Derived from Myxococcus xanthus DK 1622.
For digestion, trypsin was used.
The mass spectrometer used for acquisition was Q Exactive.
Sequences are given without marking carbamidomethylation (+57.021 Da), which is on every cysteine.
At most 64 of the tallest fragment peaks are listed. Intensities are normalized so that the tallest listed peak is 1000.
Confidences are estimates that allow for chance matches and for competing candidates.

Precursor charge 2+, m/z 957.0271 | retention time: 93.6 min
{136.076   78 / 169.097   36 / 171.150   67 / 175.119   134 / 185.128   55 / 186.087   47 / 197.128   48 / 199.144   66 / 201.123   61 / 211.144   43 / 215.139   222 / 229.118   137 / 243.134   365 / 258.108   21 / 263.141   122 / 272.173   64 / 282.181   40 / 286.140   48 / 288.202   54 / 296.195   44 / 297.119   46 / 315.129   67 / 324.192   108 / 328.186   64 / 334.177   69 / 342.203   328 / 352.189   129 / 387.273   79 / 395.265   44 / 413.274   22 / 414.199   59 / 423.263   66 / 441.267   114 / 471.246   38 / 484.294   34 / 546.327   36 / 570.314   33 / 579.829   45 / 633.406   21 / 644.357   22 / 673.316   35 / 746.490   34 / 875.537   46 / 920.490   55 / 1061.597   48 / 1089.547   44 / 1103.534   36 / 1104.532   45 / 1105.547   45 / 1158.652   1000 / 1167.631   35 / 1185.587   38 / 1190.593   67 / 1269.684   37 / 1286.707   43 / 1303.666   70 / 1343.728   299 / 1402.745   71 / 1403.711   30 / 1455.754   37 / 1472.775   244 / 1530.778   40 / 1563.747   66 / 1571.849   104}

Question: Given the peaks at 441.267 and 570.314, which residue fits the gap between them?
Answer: That is a gap of 129.047, so it matches glutamate (E) (residue mass 129.043).

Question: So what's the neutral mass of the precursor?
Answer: By the relation M = (m/z − 1.00728) × 2, M is 1912.040 Da.

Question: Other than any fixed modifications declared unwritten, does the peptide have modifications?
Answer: No, none to report.

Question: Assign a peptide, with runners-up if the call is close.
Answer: EIVVEGQPGEELFVVIR
Confidence in the match: secure

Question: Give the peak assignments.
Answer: 1158.652 y10 | 243.134 b2 | 342.203 b3 | 1343.728 y12 | 1472.775 y13 | 215.139 a2 | 229.118 internal-VE | 175.119 y1 | 441.267 b4 | 324.192 b3-H2O | 1571.849 y14 | 387.273 y3 | 315.129 internal-EGQ | 171.150 internal-VV-CO | 423.263 b4-H2O | 199.144 internal-VV | 328.186 internal-VVE | 201.123 internal-VE-CO | 414.199 internal-VEGQ | 288.202 y2 | 286.140 internal-VEG | 1061.597 y9 | 186.087 internal-GQ | 875.537 y7 | 297.119 internal-EGQ-H2O | 579.829 y10++ | 1286.707 y11 | 1269.684 y11-NH3 | 1455.754 y13-NH3 | 673.316 internal-PGEELF | 746.490 y6 | 570.314 b5 | 413.274 a4 | 633.406 y5